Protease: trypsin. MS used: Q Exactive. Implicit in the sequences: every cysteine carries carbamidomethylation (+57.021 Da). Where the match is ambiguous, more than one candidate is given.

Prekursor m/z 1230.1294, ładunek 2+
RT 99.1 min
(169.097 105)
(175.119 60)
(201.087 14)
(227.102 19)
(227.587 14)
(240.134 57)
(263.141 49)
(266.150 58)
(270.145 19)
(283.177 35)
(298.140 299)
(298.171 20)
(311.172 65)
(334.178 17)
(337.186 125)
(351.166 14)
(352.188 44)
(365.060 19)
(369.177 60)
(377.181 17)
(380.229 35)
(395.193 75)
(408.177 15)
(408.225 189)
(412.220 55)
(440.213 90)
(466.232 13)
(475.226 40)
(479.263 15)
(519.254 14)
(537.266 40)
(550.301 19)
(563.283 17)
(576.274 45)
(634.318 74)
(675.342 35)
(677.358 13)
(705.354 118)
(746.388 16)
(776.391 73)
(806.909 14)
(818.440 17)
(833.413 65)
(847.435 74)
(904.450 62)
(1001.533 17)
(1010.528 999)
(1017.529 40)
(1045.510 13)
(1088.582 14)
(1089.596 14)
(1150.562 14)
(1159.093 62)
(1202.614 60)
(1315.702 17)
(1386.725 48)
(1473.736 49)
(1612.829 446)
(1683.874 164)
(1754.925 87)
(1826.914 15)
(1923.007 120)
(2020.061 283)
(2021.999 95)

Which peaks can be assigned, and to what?
175.119 y1+ | 475.226 y5+ | 576.274 y6+ | 675.342 y7+ | 746.388 y8+ | 833.413 y9+ | 904.450 y10+ | 1017.529 y11+ | 1088.582 y12+ | 1202.614 y13+ | 1315.702 y14+ | 1386.725 y15+ | 1612.829 y17+ | 806.909 y17++ | 1683.874 y18+ | 1754.925 y19+ | 1923.007 y21+ | 2020.061 y22+ | 1010.528 y22++ | 1159.093 y25++ | 240.134 b3+ | 311.172 b4+ | 440.213 b5+ | 537.266 b6+ | 634.318 b7+ | 705.354 b8+ | 776.391 b9+ | 847.435 b10+ | 1001.533 y22-H2O++ | 1150.562 y25-NH3++ | 519.254 b6-H2O+ | 283.177 a4+ | 412.220 a5+ | 677.358 a8+ | 169.097 int. AP | 201.087 int. AE | 227.102 int. EP | 266.150 int. PPA | 298.140 int. PAE | 337.186 int. PPAA | 369.177 int. APAE | 395.193 int. PAEP | 408.225 int. PPAAA | 563.283 int. PAEPPA

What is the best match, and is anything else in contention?
AAPAEPPAAAPEALNALASAVTGGGER
ID confidence: very high

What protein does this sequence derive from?
Uncharacterized protein (MXAN_2598, Q1D956), residues 114 to 140.

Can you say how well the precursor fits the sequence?
The computed m/z is 1230.1299; the error is therefore -0.4 ppm.

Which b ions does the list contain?
b3, b4, b5, b6, b7, b8, b9 and b10.

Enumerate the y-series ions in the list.
y1, y5, y6, y7, y8, y9, y10, y11, y12, y13, y14, y15, y17, y18, y19, y21, y22 and y25.